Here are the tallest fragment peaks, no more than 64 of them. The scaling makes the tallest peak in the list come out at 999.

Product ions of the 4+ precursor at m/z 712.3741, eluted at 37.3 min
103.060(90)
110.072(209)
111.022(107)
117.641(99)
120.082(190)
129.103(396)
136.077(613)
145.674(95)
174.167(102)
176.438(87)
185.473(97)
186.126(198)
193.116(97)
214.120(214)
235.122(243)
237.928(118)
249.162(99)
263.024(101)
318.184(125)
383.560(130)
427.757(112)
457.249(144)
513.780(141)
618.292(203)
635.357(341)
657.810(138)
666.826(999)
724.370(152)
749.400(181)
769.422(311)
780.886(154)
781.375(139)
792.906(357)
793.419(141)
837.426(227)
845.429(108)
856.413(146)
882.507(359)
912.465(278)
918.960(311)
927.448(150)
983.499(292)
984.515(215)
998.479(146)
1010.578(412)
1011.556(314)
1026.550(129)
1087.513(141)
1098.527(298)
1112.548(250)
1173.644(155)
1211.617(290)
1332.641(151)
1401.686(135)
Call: LGLVRDDLQYILDPHDAYNPSYLR [0.99]
Mods: none
Elemental formula: C129H196N34O39
Theoretical neutral mass: 2845.4399 Da
Explained intensity: 52%
Protein: Uncharacterized protein (C3Y92_20480, A0A4P6HTY1)
Location: 385-408
Measured neutral mass: 2845.467 Da
Assigned peaks: H immonium (110.07), Y immonium (136.08), int. PH (235.12), y5(2+) (318.18), y10(2+) (618.29), y5 (635.36), y11-18(2+) (657.81), y11(2+) (666.83), y6 (749.40), b7 (769.42), y13(2+) (780.89), y14(2+) (837.43), b8 (882.51), y7 (912.47), y15(2+) (918.96), y8 (983.50), b9 (1010.58), y9 (1098.53), b10 (1173.64), y11 (1332.64)

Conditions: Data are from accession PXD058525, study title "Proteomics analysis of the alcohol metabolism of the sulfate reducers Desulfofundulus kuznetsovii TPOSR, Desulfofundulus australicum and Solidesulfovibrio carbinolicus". Conditions of this sample: material: cells; genotype: wild type; treatment: electron donor: ethanol; dose: 20 mM; medium: sulfate basal medium with cobalt and vitamin B12; time: mid-exponential phase. Enzyme: trypsin. The instrument was Orbitrap Exploris 480, and the fragmentation method was HCD.